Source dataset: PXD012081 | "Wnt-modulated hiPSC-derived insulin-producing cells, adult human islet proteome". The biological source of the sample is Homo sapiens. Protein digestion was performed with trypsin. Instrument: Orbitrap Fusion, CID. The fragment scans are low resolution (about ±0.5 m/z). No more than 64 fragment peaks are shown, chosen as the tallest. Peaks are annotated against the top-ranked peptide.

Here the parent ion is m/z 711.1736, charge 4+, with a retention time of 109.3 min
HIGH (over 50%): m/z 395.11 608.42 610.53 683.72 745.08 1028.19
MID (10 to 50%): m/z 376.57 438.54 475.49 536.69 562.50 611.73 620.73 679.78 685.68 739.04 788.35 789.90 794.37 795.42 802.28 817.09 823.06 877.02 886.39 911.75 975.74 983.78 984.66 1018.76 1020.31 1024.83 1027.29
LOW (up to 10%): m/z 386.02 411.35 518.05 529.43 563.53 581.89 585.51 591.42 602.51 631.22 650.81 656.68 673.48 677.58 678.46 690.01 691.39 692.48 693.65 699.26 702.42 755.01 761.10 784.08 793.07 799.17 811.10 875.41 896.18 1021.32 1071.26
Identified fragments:
ion	m/z
y1	376.57
y5(2+)	395.11
y6(2+)	438.54
y2	475.49
y8(2+)	536.69
y3	562.50
y3 iso1	563.53
y13(3+)	608.42
b4	610.53
y10(2+)	620.73
y4-H2O	673.48
y15(3+)	683.72
y4	691.39
y4 iso1	692.48
y17(3+)	745.08
y5	788.35
y11(2+)	799.17
b11(2+)	802.28
y6	875.41
b13(2+)	886.39
y13(2+)	911.75
b16-H2O(2+)	1018.76
y15(2+)	1024.83
Assignment: (tmt)-LAPVPSPEPQK(tmt)PAPVSPESVK(tmt)
Confidence in the match: 0.99
Modifications: a TMT 6/10/11-plex tag on the N-terminus, a TMT 6/10/11-plex tag on K11 and a TMT 6/10/11-plex tag on K21
Molecular formula: C122[13C]12H220N27[15N]3O36
Calculated monoisotopic mass: 2840.6620 Da
Precursor mass error: +1.2 ppm
Intensity explained: 59%
From protein: Chromosome alignment-maintaining phosphoprotein 1 (CHAMP1, Q96JM3)
Residues: 199-219
Organism: Homo sapiens
Measured neutral mass: 2840.665 Da
Order not fixed by the main ion series: L1-V4, P5-S6, P7-E8, P9-Q10, P12-A13, P14-V15